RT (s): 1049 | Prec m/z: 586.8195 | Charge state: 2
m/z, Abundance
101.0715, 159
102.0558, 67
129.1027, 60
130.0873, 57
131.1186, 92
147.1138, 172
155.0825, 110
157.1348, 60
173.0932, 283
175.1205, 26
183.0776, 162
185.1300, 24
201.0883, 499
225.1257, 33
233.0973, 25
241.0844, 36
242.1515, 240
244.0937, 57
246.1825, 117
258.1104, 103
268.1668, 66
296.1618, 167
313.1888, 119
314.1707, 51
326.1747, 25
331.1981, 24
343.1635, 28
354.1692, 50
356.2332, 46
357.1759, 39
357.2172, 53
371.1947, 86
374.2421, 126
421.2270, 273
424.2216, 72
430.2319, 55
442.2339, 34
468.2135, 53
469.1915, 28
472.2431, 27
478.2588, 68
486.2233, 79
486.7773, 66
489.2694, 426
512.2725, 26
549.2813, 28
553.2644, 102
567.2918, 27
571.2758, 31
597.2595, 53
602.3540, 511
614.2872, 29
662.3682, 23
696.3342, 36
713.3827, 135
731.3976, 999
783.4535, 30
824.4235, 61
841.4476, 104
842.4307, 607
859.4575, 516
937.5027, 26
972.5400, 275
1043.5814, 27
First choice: EALQEIDQVK
How sure: 90%
Modified residues: none | Elemental formula: C50H85N13O19 | Error: +13.6 ppm | Matched intensity: 88% | Bond coverage: 9 of 9 | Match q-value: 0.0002 | Source protein: Isoleucine--tRNA ligase (ileS, A0A8S0W560) | Location: 421-430 | Species: Acididesulfobacillus acetoxydans | Order not fixed by the main ion series: none
Assigned peaks:
731.3976	y6
842.4307	y7-NH3
859.4575	y7
602.3540	y5
201.0883	b2
489.2694	y4
173.0932	a2
972.5400	y8
421.2270	y7-H2O++
242.1515	internal LQ
147.1138	y1
296.1618	b3-H2O
183.0776	b2-H2O
101.0715	Imm-Q
713.3827	y6-H2O
374.2421	y3
313.1888	internal ALQ
246.1825	y2
841.4476	y7-H2O
258.1104	internal QE
553.2644	b5-H2O
371.1947	internal LQE
486.2233	internal QEID
424.2216	b4-H2O
478.2588	y8-NH3++
102.0558	a1
486.7773	y8++
157.1348	internal AL-CO
129.1027	y1-H2O
130.0873	y1-NH3
244.0937	internal DQ
430.2319	y7++
357.2172	y3-NH3
314.1707	b3
356.2332	y3-H2O
442.2339	b4
571.2758	b5
343.1635	internal DQV
1043.5814	y9
472.2431	y4-NH3
185.1300	internal AL

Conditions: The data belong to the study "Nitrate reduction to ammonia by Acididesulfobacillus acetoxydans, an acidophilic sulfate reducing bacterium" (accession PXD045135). In terms of species, the sample is from Acididesulfobacillus acetoxydans. Cells sonicated, proteins reduced, alkylated, captured by protein aggregation capture, trypsin digested, C8 cleanup; nanoLC EASY-nLC1000 C18 50 min gradient, Orbitrap Exploris 480 DDA, MaxQuant LFQ. The sample: strain: DSM 29876; material: cells; medium: anoxic basal medium with glycerol and yeast extract; time: mid-exponential phase; treatment: nitrate as electron acceptor (20 mM nitrate). Protease for the digest: trypsin. Instrument used: Orbitrap Exploris 480. Fragmentation used: HCD.